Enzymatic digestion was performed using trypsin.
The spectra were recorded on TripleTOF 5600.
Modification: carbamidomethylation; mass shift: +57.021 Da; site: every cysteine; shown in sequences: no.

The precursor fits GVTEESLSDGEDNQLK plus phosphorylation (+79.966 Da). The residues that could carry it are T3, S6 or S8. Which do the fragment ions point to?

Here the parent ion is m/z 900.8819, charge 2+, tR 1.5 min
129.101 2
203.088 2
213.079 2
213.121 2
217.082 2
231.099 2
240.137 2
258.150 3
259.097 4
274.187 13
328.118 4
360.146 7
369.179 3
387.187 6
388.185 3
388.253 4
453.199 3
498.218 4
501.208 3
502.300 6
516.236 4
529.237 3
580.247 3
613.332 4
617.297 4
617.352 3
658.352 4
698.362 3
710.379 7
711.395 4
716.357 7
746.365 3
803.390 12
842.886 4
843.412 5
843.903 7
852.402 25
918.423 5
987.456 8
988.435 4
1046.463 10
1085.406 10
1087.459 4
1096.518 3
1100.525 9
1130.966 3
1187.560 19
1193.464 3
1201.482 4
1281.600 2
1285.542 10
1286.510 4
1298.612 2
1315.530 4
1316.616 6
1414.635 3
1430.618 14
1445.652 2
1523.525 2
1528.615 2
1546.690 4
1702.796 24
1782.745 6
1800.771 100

Supporting ion data: b(7) at 716.357 and y(9) at 1085.406. Fit: S8, not S6. Judged by b(7) at 716.357, y(9) at 1085.406 and y(11) at 1285.542, the fit is to S8 and not to T3. The modification lies on S8, hence GVTEESLS(ph)DGEDNQLK.

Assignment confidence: very strong, 99%
Assigned peaks:
  129.101 a(2)
  240.137 b(3)-H2O
  369.179 b(4)-H2O
  387.187 b(4)
  388.253 y(3)
  498.218 b(5)-H2O
  502.300 y(4)
  516.236 b(5)
  716.357 b(7)
  746.365 y(6)
  803.390 y(7)
  918.423 y(8)
  987.456 y(9)-H3PO4
  1085.406 y(9)
  1100.525 y(10)-H3PO4
  1187.560 y(11)-H3PO4
  1201.482 b(12)-H3PO4
  1285.542 y(11)
  1315.530 b(13)-H3PO4
  1316.616 y(12)-H3PO4
  1445.652 y(13)-H3PO4
  1523.525 b(14)-H2O
  1546.690 y(14)-H3PO4